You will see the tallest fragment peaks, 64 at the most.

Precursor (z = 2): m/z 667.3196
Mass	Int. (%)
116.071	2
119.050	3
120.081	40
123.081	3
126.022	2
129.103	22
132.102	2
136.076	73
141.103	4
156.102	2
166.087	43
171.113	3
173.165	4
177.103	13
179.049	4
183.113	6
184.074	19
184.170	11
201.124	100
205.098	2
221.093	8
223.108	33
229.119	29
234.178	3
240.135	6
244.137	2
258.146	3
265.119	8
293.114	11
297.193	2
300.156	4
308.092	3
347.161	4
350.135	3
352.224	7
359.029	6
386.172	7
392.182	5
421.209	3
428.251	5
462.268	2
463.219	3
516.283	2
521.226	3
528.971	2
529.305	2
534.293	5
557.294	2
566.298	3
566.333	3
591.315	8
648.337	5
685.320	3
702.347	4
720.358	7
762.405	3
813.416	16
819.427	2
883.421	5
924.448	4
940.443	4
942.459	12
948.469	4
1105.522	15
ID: DLYEKLGEYGF
Assignment confidence: 0.99
Mods: none; Theoretical neutral mass: 1332.6238 Da; Explained intensity: 72%; Bond coverage: 9 of 10; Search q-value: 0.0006; Source protein: Albumin (Alb, P07724); Precursor neutral mass: 1332.625 Da
Fragment assignments: immonium F (120.081) | immonium Y (136.076) | y1 (166.087) | int LG (171.113) | a2 (201.124) | y2-18 (205.098) | int YG (221.093) | y2 (223.108) | b2 (229.119) | int EK-18 (240.135) | int EK (258.146) | int YE-28 (265.119) | int YE (293.114) | int LGE (300.156) | int GEY (350.135) | y3 (386.172) | b3 (392.182) | int YEK (421.209) | int EKLG (428.251) | y8-17^2 (463.219) | b4 (521.226) | int LYEK (534.293) | y6 (685.320) | b6 (762.405) | y7 (813.416) | b7 (819.427) | y8-18 (924.448) | y8 (942.459) | b8 (948.469) | y9 (1105.522)

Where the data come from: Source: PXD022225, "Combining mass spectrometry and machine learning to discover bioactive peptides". Origin (species): Mus musculus. No protease was used to prepare these peptides. Fragmentation | HCD.